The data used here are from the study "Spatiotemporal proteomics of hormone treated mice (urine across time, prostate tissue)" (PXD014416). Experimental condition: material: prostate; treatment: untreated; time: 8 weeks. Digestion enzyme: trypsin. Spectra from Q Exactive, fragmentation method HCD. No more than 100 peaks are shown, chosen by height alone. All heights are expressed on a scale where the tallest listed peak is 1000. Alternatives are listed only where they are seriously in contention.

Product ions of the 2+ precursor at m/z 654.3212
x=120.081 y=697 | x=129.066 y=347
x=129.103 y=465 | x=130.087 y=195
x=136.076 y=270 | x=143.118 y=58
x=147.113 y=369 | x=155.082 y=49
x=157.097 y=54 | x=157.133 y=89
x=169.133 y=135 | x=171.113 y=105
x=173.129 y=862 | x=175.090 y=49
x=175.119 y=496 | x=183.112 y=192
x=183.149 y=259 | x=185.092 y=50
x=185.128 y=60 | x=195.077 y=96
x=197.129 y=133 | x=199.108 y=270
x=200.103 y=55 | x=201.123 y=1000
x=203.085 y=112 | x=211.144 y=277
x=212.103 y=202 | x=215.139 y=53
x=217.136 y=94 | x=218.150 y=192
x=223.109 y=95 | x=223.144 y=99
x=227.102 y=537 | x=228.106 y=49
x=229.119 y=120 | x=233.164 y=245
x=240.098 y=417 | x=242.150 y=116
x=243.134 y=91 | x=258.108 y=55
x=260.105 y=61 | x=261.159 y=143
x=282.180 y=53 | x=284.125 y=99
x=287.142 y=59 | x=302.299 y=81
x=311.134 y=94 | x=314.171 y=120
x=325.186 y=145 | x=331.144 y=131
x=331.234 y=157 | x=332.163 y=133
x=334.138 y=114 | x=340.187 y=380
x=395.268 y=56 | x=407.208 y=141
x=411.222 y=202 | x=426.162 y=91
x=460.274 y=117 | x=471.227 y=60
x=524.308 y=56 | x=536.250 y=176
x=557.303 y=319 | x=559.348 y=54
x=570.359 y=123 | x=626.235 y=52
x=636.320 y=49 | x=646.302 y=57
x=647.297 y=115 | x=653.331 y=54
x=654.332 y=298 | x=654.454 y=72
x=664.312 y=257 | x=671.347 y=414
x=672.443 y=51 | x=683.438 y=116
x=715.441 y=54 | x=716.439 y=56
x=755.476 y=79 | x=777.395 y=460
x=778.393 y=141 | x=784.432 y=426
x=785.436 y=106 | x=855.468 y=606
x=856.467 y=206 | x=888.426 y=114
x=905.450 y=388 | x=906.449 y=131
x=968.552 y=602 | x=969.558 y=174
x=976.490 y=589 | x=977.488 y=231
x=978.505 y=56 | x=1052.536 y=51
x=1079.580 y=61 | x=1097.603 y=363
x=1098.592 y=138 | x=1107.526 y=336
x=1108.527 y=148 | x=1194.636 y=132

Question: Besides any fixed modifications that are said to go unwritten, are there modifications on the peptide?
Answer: No modification to report.

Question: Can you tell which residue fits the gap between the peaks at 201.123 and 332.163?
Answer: Difference 131.040, in line with methionine (M) (residue mass 131.040).

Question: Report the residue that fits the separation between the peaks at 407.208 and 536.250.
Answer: The interval measures 129.042 and matches glutamate (E), residue mass 129.043.

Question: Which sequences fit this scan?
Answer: SLMAQLQETMR
ID confidence: 0.90

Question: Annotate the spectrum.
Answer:
175.119,y1
407.208,y3
536.250,y4
664.312,y5
777.395,y6
905.450,y7
976.490,y8
1107.526,y9
201.123,b2
332.163,b3
646.302,y5-H2O
888.426,y7-NH3
183.112,b2-H2O
173.129,a2
331.144,internal MAQ
778.393,y6 13C
906.449,y7 13C
977.488,y8 13C
1108.527,y9 13C

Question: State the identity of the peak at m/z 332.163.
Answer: m/z 332.163 corresponds to b3, i.e. the first 3 residues (SLM), charge 1+.

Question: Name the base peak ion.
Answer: That peak, m/z 201.123, is b2: the first 2 residues (SL), charge 1+.

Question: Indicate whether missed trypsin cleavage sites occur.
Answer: The peptide contains none.

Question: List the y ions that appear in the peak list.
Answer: y1, y3, y4, y5, y6, y7, y8 and y9.